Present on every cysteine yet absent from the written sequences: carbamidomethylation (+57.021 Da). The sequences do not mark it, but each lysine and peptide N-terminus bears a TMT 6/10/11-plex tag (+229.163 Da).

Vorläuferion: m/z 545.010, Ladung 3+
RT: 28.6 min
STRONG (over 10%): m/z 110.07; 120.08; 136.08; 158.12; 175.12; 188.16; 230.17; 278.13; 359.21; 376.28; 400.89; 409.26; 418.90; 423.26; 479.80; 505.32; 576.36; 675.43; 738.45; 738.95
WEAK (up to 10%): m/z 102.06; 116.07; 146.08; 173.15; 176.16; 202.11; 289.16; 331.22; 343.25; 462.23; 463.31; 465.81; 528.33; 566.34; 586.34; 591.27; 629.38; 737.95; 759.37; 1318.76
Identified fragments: 376.28 is y(1) +K, 505.32 is y(2) +E, 576.36 is y(3) +A, 675.43 is y(4) +V, 359.21 is b(1) +E, 423.26 is b(3)²⁺ +KE, 479.80 is b(4)²⁺ +L, 629.38 is b(7)²⁺ +VAE, 331.22 is a(1), 102.06 is E immonium, 230.17 is whole tag
Likeliest peptide: EKELVAEK
P(correct): 0.99
Other contenders: none close
Mods: only the fixed ones; Elemental formula: C65[13C]12H132N13[15N]3O21; Explained intensity: 43%; Backbone bonds with an ion: 6 of 7; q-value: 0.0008; Neutral mass: 1632.008 Da; Order not fixed by the main ion series: K2-E3

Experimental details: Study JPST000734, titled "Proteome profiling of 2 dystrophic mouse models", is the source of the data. Taxonomy: Mus musculus. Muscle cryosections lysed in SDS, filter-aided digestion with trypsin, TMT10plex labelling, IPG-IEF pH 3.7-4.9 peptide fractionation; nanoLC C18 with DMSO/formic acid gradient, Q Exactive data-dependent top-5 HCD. enzyme=trypsin. Instrument: Q Exactive (fragmentation by HCD).